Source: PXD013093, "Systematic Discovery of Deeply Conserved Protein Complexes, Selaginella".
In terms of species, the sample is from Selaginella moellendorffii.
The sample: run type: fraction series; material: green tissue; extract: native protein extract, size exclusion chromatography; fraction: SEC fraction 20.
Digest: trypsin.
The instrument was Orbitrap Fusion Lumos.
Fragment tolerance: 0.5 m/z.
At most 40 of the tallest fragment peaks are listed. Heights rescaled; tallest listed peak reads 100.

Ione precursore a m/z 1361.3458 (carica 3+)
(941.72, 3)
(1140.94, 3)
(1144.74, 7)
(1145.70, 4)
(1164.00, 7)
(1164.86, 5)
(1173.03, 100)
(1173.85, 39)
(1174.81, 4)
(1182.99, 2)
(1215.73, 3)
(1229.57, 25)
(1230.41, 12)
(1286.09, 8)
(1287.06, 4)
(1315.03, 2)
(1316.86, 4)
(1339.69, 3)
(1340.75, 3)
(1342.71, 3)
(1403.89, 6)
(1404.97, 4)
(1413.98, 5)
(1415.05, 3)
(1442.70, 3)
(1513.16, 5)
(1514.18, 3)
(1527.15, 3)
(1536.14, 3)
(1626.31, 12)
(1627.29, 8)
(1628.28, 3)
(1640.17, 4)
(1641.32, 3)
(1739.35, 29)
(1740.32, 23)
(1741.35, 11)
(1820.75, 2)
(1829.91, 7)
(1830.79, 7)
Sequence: VIIVPDYNVSVAEILIPGSELSEQISTAGM[Oxidation]EASGTSNM[Oxidation]K [60%]
Measured neutral mass: 4081.016 Da
What each peak is: 1144.74 y11, 1145.70 y11 isotope, 1182.99 b11-NH3, 1215.73 y12, 1286.09 y25++, 1316.86 y13, 1403.89 y14, 1404.97 y14 isotope, 1513.16 b14, 1514.18 b14 isotope, 1626.31 b15, 1627.29 b15 isotope, 1739.35 b16, 1740.32 b16 isotope, 1820.75 y35-H2O++